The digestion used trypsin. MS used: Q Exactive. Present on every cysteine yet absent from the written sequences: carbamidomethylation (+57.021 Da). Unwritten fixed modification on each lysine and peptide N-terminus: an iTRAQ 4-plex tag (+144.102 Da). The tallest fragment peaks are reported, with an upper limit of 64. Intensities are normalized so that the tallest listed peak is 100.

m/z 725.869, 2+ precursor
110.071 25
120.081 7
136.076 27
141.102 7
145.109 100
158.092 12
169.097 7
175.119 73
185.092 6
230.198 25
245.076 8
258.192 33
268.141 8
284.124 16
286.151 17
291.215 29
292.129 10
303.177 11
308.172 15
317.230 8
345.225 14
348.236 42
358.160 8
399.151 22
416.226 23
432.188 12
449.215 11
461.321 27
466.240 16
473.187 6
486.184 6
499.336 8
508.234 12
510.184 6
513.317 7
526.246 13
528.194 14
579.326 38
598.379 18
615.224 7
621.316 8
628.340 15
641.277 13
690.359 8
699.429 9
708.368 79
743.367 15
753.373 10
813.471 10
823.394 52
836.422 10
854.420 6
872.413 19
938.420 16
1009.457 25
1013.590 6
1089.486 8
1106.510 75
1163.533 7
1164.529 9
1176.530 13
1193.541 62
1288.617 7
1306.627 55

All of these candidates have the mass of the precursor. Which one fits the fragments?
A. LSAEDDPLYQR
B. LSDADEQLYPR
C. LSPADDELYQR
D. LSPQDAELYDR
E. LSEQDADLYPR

Selected: C, LSPADDELYQR.

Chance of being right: 0.99
Interpreted peaks: Y immonium 136.08, int PA-CO 141.10, tag ion 145.11, y_1-NH3 158.09, int PA 169.10, y_1 175.12, int SP 185.09, a_1 230.20, int DE 245.08, b_1 258.19, int PAD 284.12, y_2-NH3 286.15, int YQ 292.13, y_2 303.18, a_2 317.23, b_2 345.23, int DEL 358.16, int PADD 399.15, y_3-NH3 449.22, y_3 466.24, int DDEL 473.19, b_4 513.32, int PADDE 528.19, y_4 579.33, b_5 628.34, int PADDEL 641.28, y_5-H2O 690.36, y_5 708.37, b_6 743.37, y_6 823.39, b_7 872.41, y_7 938.42, y_8 1009.46, y_9-NH3 1089.49, y_9 1106.51, y_10 1193.54